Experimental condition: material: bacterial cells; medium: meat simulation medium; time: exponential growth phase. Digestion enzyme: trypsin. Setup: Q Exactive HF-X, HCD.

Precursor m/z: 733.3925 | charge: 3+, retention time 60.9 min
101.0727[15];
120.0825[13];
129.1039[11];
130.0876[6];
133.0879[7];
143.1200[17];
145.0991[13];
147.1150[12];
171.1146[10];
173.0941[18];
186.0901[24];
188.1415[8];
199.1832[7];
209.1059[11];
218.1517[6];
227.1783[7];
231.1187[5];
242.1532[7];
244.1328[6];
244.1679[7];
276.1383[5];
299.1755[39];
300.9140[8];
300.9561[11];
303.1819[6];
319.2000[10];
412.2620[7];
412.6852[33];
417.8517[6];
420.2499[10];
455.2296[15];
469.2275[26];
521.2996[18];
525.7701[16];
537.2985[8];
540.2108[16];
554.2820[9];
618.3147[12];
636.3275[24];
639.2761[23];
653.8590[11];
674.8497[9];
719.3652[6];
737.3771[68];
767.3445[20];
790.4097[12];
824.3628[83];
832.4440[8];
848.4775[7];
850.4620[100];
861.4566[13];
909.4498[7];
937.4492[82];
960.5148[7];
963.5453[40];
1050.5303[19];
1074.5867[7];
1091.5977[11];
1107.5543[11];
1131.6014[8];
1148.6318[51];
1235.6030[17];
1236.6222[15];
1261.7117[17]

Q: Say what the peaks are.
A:
147.1150: y1 +K
218.1517: y2 +A
319.2000: y3 +T
420.2499: y4 +T
521.2996: y5 +T
636.3275: y6 +D
737.3771: y7 +T
850.4620: y8 +L
963.5453: y9 +I
1091.5977: y10 +Q
1148.6318: y11 +G
1261.7117: y12 +L
209.1059: b2 +AH
540.2108: b5 +DSE
639.2761: b6 +V
767.3445: b7 +Q
824.3628: b8 +G
412.6852: b8²⁺
937.4492: b9 +I
469.2275: b9²⁺
1050.5303: b10 +L
525.7701: b10²⁺
1107.5543: b11 +G
554.2820: b11²⁺
1235.6030: b12 +Q
618.3147: b12²⁺
674.8497: b13²⁺ +I
129.1039: y1-H2O
130.0876: y1-NH3
719.3652: y7-H2O
832.4440: y8-H2O
1074.5867: y10-NH3
537.2985: y10-H2O²⁺
1131.6014: y11-NH3
909.4498: a9
143.1200: internal GI-CO
145.0991: internal TA-CO
171.1146: internal GI
173.0941: internal TA
186.0901: internal QG
199.1832: internal IL-CO
227.1783: internal IL
242.1532: internal QI
299.1755: internal QGI
412.2620: internal QGIL
101.0727: Imm-Q

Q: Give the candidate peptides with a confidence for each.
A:
- AHDSEVQGILGQILTDTTTAK, 99%